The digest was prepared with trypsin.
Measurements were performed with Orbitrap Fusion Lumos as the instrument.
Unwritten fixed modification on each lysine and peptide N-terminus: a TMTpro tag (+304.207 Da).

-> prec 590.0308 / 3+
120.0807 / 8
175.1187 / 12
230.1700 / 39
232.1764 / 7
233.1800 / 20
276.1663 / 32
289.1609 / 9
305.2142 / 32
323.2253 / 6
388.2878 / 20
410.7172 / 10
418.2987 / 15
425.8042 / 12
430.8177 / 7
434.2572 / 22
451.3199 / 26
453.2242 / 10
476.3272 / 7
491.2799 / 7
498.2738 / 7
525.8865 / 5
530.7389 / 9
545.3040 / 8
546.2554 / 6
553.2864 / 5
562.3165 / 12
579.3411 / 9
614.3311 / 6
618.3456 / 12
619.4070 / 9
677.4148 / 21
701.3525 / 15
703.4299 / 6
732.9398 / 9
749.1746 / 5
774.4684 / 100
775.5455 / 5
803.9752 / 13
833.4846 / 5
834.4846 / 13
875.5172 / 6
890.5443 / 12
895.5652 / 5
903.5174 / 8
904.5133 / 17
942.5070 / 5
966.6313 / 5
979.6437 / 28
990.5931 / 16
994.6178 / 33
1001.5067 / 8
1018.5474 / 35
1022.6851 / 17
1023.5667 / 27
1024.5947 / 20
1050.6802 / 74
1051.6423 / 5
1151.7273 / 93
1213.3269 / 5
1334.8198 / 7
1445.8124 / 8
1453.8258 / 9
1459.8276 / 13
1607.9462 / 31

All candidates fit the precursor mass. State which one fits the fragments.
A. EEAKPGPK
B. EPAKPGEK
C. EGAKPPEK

Best fit: C
Matched b and y ions by option: 3 for A, 3 for B and 8 for C.

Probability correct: 99%
Fragment annotation:
451.32	y1
677.41	y3
774.47	y4
1334.82	y7
434.26	b1
491.28	b2
562.32	b3
994.62	b4
305.21	tag ion